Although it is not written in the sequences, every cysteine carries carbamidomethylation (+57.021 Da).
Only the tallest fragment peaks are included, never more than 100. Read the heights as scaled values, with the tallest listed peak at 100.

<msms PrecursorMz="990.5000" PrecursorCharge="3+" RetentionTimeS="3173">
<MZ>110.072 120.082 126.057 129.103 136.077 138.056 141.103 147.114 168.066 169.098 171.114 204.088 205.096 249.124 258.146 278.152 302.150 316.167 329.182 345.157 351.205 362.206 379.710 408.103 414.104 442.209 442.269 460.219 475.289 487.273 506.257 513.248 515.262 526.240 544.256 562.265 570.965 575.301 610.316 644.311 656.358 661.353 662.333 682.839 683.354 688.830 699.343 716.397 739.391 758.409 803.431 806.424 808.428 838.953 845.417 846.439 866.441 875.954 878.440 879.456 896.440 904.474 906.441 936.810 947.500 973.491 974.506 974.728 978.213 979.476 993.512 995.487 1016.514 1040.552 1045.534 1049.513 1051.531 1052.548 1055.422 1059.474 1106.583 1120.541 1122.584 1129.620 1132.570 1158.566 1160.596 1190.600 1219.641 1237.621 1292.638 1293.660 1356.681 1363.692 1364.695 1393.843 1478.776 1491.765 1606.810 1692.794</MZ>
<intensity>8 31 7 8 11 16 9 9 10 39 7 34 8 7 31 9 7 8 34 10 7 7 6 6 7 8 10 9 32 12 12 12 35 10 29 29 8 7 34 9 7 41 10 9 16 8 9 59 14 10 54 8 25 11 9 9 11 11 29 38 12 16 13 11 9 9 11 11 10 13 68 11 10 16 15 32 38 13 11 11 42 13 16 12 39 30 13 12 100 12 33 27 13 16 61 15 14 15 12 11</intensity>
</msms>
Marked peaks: y9 = 993.512 | y10 = 1106.583 | y6 = 661.353 | y8 = 879.456 | b4 = 329.182 | y12 = 1292.638 | y4 = 475.289 | b3 = 258.146 | Imm-F = 120.082 | y7 = 808.428 | b11 = 1122.584 | y13 = 1363.692 | y14 = 1491.765 | b14 = 1478.776 | b8-H2O = 739.391 | y25++ = 1356.681 | y11-NH3 = 1160.596 | b15 = 1606.810 | b12 = 1237.621 | b5 = 442.269 | y1 = 147.114 | Imm-H = 110.072 | y1-H2O = 129.103
Candidate sequences:
#1 SGLAIVSQ(deam)HDLDQLQADAINAFGESLQK [60%]
#2 SGLAIVSQHDLDQLQADAINAFGESLQK selected as M+1 [30%]
#3 SGLAIVSQHDLDQLQ(deam)ADAINAFGESLQK [10%]
From protein: Nuclear pore complex protein Nup205 (NUP205, Q92621)
Residues: 1950-1977
Protein's organism: Homo sapiens
Measured neutral mass: 2968.478 Da

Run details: Species: Homo sapiens. The digestion used trypsin. Fragment ions were generated by HCD.